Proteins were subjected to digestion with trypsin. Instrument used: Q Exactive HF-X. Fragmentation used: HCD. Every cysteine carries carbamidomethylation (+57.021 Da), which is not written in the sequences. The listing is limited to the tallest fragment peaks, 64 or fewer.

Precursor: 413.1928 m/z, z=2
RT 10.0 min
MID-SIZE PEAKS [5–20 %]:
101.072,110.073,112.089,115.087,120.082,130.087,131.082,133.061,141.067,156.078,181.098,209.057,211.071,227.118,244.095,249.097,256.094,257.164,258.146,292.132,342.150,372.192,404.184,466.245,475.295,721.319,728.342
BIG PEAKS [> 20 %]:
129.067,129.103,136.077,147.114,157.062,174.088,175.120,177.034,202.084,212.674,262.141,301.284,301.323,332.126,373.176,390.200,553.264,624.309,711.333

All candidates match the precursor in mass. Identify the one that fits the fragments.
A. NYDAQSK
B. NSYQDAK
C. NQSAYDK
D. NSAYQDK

Answer: D
b and y ions that find a matching peak: 2 for A, 4 for B, 3 for C and 7 for D.

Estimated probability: 99%
Peak assignments:
- imm Q, 101.072
- y1-18, 129.103
- y1-17, 130.087
- imm Y, 136.077
- y1, 147.114
- a2, 174.088
- b2, 202.084
- int QD, 244.095
- b3-17, 256.094
- y2, 262.141
- int YQ, 292.132
- y3-18, 372.192
- y3-17, 373.176
- y3, 390.200
- precursor-18^2+, 404.184
- y4, 553.264
- y5, 624.309
- y6, 711.333